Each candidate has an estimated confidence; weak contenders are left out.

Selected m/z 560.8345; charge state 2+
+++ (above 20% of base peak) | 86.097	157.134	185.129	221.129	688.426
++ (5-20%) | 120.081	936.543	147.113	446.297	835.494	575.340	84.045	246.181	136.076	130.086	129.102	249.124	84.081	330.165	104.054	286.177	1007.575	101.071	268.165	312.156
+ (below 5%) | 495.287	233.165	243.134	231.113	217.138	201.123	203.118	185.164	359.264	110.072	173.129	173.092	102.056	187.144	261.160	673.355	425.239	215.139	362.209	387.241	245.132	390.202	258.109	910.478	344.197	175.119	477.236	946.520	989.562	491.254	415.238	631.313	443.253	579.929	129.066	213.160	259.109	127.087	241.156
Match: LATFIESIVK 99%
Molecular formula: C53H89N11O15
Monoisotopic mass: 1119.6540 Da
Share of listed intensity explained: 87%
Backbone bonds with an ion: 9 of 9
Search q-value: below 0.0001
Precursor neutral mass: 1119.654 Da
Order not fixed by the main ion series: none
Peak annotations:
y1 147.113
y2 246.181
y3 359.264
y4 446.297
y5 575.340
y6 688.426
y7 835.494
y8 936.543
y9 1007.575
b2 185.129
b3 286.177
y1-H2O 129.102
y1-NH3 130.086
y9-H2O 989.562
y9-H2O++ 495.287
b3-H2O 268.165
b4-H2O 415.238
a2 157.134
int(AT) 173.092
int(SI-CO) 173.129
int(IV-CO) 185.164
int(SI) 201.123
int(IV) 213.160
int(IE-CO) 215.139
int(TF-CO) 221.129
int(TF-H2O) 231.113
int(FI-CO) 233.165
int(IE) 243.134
int(TF) 249.124
int(FI) 261.160
int(IES-H2O) 312.156
int(IES) 330.165
int(TFI-H2O) 344.197
int(TFI) 362.209
int(FIE) 390.202
int(IESI) 443.253
int(FIES) 477.236
int(TFIE) 491.254
immonium E-H2O 84.045
immonium K-NH3 84.081
immonium L/I 86.097
immonium E 102.056
immonium F 120.081

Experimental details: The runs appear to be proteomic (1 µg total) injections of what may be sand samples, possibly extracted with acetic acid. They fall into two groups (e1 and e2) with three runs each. Digestion was done with trypsin. Fragmentation method: HCD.